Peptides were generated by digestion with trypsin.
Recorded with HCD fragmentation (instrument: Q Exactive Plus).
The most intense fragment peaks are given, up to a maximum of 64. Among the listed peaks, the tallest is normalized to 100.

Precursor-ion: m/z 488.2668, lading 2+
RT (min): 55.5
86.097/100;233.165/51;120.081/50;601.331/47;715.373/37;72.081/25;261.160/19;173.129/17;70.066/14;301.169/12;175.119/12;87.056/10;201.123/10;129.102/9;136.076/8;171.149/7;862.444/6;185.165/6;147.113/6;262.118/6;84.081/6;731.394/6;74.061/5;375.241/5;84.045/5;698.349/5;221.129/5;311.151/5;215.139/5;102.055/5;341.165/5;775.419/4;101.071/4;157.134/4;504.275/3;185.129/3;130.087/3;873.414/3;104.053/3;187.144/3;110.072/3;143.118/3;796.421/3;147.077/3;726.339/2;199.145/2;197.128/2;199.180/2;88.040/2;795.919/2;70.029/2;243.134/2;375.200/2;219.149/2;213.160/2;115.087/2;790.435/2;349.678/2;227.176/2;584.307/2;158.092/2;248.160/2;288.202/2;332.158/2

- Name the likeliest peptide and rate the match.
  LFNPESIR
ID confidence: near certain

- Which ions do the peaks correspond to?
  [(86.10, "imm. L/I"), (233.17, "a2"), (120.08, "imm. F"), (601.33, "y5"), (715.37, "y6"), (261.16, "b2"), (173.13, "int(SI-CO)"), (70.07, "imm. P"), (301.17, "y5 2+"), (175.12, "y1"), (87.06, "imm. N"), (201.12, "int(SI)"), (862.44, "y7"), (262.12, "int(FN)"), (84.05, "imm. E-H2O"), (698.35, "y6-NH3"), (102.06, "imm. E"), (504.28, "y4"), (375.20, "b3"), (349.68, "y6-NH3 2+"), (584.31, "y5-NH3"), (158.09, "y1-NH3"), (288.20, "y2")]